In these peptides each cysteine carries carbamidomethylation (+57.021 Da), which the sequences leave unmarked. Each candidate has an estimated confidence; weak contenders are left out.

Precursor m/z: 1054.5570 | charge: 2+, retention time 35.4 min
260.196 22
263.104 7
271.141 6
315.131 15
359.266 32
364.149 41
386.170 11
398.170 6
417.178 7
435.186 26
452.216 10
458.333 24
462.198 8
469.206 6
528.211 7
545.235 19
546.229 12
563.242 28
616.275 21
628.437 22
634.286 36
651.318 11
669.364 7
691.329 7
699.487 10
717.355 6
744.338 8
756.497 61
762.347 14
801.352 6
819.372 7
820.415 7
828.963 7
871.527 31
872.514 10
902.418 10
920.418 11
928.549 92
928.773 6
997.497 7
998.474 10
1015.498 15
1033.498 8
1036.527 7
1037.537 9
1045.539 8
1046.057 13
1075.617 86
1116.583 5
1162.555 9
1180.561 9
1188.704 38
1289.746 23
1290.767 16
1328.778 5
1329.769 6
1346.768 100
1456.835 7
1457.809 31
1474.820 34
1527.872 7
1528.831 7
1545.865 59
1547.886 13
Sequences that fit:
- TFDAQAQGTLFGN[+0.9840]GAGLVVLK, 0.99
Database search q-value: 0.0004
Protein: Polyketide synthase type I (MXAN_3619, Q1D6B7)
Location: 280-300
Protein's organism: Myxococcus xanthus
Neutral mass: 2107.099 Da
Order not shown by the fragments: T1-D3, G16-L17, L20-K21
Labelled peaks: 260.196 y2; 263.104 internal-FD; 271.141 internal-AQA; 315.131 internal-DAQ; 359.266 y3; 364.149 b3; 386.170 internal-DAQA; 417.178 b4-H2O; 435.186 b4; 458.333 y4; 462.198 internal-FDAQ; 545.235 b5-H2O; 546.229 b5-NH3; 563.242 b5; 616.275 b6-H2O; 628.437 y6; 634.286 b6; 699.487 y7; 744.338 b7-H2O; 756.497 y8; 762.347 b7; 801.352 b8-H2O; 819.372 b8; 828.963 y17-NH3^2+; 871.527 y9; 902.418 b9-H2O; 920.418 b9; 928.549 y10; 1015.498 b10-H2O; 1033.498 b10; 1045.539 precursor-H2O^2+; 1046.057 precursor-NH3^2+; 1075.617 y11; 1162.555 b11-H2O; 1180.561 b11; 1188.704 y12; 1289.746 y13; 1328.778 y14-H2O; 1346.768 y14; 1456.835 y15-H2O; 1457.809 y15-NH3; 1474.820 y15; 1527.872 y16-H2O; 1528.831 y16-NH3; 1545.865 y16

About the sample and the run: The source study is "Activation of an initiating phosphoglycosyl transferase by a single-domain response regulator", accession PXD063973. This sample is of Myxococcus xanthus DK 1622 origin. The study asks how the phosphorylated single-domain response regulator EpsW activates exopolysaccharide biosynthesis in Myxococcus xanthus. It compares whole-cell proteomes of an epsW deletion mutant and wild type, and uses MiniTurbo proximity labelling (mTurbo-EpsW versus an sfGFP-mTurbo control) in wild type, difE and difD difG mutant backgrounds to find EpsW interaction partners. Experimental condition: strain: DK1622 background; material: cells. The protein sample was treated with trypsin for digestion. How were the spectra acquired? On Orbitrap Exploris 480, using HCD.